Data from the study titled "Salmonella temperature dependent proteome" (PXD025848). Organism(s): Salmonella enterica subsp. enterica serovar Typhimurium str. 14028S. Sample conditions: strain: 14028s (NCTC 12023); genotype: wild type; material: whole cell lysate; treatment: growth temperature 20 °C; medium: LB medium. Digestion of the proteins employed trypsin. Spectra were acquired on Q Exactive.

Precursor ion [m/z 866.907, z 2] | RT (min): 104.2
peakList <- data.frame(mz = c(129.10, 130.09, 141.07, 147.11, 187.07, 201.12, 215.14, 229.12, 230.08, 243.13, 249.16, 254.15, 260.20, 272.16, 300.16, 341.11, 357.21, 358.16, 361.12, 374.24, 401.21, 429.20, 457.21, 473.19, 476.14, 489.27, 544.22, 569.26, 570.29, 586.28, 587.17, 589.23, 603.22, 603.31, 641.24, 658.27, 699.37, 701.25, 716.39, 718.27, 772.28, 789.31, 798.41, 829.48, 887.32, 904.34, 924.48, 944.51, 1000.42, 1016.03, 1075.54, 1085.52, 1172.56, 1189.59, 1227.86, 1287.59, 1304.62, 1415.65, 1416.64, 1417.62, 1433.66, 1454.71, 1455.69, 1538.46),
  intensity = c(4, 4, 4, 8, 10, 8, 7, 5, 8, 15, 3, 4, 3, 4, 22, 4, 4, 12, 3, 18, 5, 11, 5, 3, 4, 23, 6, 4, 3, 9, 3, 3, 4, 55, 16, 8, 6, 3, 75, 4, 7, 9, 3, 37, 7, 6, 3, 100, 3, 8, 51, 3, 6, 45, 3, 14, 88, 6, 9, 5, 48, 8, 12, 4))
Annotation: y1 +K (147.11) | y2 +L (260.20) | y3 +N (374.24) | y4 +D (489.27) | y5 +N (603.31) | y6 +L (716.39) | y7 +I (829.48) | y8 +D (944.51) | y9 +M (1075.54) | y10 +N (1189.59) | y11 +D (1304.62) | y12 +E (1433.66) | b2 +AD (187.07) | b3 +L (300.16) | b4 +E (429.20) | b5 +D (544.22) | b6 +N (658.27) | b7 +M (789.31) | b8 +D (904.34) | y1-H2O (129.10) | y1-NH3 (130.09) | y3-NH3 (357.21) | y5-NH3 (586.28) | y6-NH3 (699.37) | y10-NH3 (1172.56) | y11-NH3 (1287.59) | y12-H2O (1415.65) | y12-NH3 (1416.64) | b6-NH3 (641.24) | b7-NH3 (772.28) | b8-NH3 (887.32) | a3 (272.16) | a4 (401.21) | int(DL-CO) (201.12) | int(LE-CO) (215.14) | int(DL) (229.12) | int(DN) (230.08) | int(LE) (243.13) | int(DLE) (358.16) | int(DNM) (361.12) | int(LNDN) (457.21) | int(DLED) (473.19) | int(DNMD) (476.14)
Interpretation: ADLEDNMDILNDNLK, near certain, 99%
Mods: none
Formula: C71H117N19O29S
Monoisotopic mass: 1731.7985 Da
Bond coverage: 13 of 14
Cleavage: one end was not made by the enzyme
Stretches of unproven order: A1-D2